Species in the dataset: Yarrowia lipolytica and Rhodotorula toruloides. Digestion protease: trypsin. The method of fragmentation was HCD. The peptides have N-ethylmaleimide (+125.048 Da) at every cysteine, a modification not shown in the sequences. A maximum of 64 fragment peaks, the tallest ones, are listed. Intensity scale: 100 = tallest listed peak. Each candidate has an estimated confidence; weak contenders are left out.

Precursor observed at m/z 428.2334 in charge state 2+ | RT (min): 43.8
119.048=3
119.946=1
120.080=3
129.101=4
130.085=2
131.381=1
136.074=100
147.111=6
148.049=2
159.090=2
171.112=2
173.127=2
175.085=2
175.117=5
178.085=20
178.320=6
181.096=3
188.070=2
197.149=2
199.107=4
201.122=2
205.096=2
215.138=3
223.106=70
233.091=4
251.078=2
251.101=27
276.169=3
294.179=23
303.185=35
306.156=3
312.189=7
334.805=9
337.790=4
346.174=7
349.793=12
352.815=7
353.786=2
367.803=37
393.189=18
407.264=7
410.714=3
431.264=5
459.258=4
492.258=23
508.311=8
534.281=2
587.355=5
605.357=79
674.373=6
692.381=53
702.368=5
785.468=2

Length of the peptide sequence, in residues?
It has 7 residues.

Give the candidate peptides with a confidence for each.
{"YSPTIFK": "99%"}

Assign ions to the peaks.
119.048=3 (?)
119.946=1 (?)
120.080=3 (imm(F))
129.101=4 (y1-H2O)
130.085=2 (y1-NH3)
131.381=1 (?)
136.074=100 (imm(Y))
147.111=6 (y1)
148.049=2 (?)
159.090=2 (?)
171.112=2 (int PT-CO)
173.127=2 (?)
175.085=2 (?)
175.117=5 (?)
178.085=20 (?)
178.320=6 (?)
181.096=3 (int PT-H2O)
188.070=2 (?)
197.149=2 (?)
199.107=4 (int PT)
201.122=2 (?)
205.096=2 (?)
215.138=3 (int TI)
223.106=70 (a2)
233.091=4 (b2-H2O)
251.078=2 (?)
251.101=27 (b2)
276.169=3 (y2-H2O)
294.179=23 (y2)
303.185=35 (y5²⁺)
306.156=3 (?)
312.189=7 (int PTI)
334.805=9 (?)
337.790=4 (?)
346.174=7 (?)
349.793=12 (?)
352.815=7 (?)
353.786=2 (?)
367.803=37 (?)
393.189=18 (?)
407.264=7 (y3)
410.714=3 (?)
431.264=5 (?)
459.258=4 (int PTIF)
492.258=23 (?)
508.311=8 (y4)
534.281=2 (?)
587.355=5 (y5-H2O)
605.357=79 (y5)
674.373=6 (y6-H2O)
692.381=53 (y6)
702.368=5 (?)
785.468=2 (?)